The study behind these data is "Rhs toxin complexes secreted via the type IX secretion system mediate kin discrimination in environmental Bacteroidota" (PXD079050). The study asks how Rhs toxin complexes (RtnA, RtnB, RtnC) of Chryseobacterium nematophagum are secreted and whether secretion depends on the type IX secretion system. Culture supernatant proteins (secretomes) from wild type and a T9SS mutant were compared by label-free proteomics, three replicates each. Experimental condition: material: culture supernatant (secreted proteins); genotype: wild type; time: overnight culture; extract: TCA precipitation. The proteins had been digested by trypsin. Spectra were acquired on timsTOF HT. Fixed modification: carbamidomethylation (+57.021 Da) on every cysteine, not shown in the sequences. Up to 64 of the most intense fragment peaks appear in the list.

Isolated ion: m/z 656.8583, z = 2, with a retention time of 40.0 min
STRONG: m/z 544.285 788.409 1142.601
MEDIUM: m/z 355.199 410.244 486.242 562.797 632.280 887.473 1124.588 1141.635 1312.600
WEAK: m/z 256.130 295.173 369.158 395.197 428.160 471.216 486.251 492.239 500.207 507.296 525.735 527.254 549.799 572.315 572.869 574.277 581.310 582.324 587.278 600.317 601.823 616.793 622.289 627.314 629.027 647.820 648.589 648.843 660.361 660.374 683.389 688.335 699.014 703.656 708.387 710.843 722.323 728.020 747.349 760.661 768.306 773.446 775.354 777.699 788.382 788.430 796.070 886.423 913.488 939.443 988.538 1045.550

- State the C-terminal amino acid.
  R = arginine.

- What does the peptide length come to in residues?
  Residue count: 13.

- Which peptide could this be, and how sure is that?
  GIPGTVMLPGTNR
How sure: 99%

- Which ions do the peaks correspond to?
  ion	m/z
int(PGT)	256.130
int(PGTV)	355.199
int(PGTVM)	486.242
y9-NH3++	486.251
b6-H2O	507.296
y5-NH3	527.254
y5	544.285
y11-H2O++	562.797
y7	788.409
y8	887.473
y9	988.538
y10	1045.550
y11-H2O	1124.588
y11	1142.601

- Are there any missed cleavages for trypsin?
  Missed cleavages: none.

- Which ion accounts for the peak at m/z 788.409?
  m/z 788.409, ion y7, the last 7 residues (MLPGTNR), charge 1+.

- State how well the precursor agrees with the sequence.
  Using the theoretical m/z of 656.8557, one obtains an error of +3.9 ppm.

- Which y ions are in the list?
  y5, y7, y8, y9, y10 and y11.